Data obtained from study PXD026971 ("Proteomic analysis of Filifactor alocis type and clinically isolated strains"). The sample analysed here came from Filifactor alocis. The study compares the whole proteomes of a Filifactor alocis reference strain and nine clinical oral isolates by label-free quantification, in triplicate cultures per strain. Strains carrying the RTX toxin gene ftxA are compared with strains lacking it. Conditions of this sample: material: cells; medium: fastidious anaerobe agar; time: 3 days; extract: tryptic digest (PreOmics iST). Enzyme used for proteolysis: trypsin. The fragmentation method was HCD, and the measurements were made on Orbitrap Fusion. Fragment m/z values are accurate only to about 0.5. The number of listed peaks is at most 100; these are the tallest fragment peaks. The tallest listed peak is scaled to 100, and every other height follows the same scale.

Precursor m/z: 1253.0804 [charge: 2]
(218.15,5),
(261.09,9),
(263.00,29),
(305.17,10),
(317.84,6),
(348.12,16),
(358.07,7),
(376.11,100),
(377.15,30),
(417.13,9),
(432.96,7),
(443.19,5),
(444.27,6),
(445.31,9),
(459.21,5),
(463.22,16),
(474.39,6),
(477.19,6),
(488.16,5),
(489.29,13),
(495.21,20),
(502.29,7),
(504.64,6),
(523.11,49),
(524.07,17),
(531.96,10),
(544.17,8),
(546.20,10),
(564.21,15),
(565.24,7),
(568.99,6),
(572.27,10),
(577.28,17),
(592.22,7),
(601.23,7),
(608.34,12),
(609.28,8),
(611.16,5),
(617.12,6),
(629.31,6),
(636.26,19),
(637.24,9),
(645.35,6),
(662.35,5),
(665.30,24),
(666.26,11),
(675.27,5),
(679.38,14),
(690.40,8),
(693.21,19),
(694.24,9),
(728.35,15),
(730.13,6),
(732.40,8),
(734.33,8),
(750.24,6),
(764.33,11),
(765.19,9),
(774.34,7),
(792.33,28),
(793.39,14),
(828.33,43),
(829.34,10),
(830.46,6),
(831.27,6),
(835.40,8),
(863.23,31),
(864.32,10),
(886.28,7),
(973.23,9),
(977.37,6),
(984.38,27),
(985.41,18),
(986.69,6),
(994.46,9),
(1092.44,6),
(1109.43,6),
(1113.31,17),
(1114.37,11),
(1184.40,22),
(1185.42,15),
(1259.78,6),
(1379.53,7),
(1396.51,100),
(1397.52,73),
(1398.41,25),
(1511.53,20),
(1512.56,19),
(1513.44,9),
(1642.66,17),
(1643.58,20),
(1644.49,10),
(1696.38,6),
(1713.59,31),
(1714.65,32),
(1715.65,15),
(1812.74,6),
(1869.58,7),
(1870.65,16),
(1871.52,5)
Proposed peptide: M[+15.9949]DLFLGVAMDPDAEGVYTTGTSAK
Assignment confidence: very high
Modified residues: oxidation on M1 | Formula: C108H169N25O39S2 | Monoisotopic mass: 2504.1451 Da | Share of listed intensity explained: 71% | Residues the ladder does not order: M1-D2, P11-D12, G15-V16, G20-T21, A23-K24
Explained peaks: 218.15 = y2, 263.00 = b2, 305.17 = y3, 348.12 = a3, 358.07 = b3-18, 376.11 = b3, 377.15 = b3 M+1, 463.22 = y5, 495.21 = a4, 523.11 = b4, 524.07 = b4 M+1, 546.20 = y6-18, 564.21 = y6, 565.24 = y6 M+1, 636.26 = b5, 637.24 = b5 M+1, 665.30 = y7, 666.26 = y7 M+1, 675.27 = b6-18, 693.21 = b6, 694.24 = b6 M+1, 764.33 = a7, 774.34 = b7-18, 792.33 = b7, 793.39 = b7 M+1, 828.33 = y8, 829.34 = y8 M+1, 835.40 = a8, 863.23 = b8, 864.32 = b8 M+1, 977.37 = b9-17, 984.38 = y10, 985.41 = y10 M+1, 994.46 = b9, 1109.43 = b10, 1113.31 = y11, 1114.37 = y11 M+1, 1184.40 = y12, 1185.42 = y12 M+1, 1379.53 = y14-17, 1396.51 = y14, 1397.52 = y14 M+1, 1511.53 = y15, 1512.56 = y15 M+1, 1642.66 = y16, 1643.58 = y16 M+1, 1713.59 = y17, 1714.65 = y17 M+1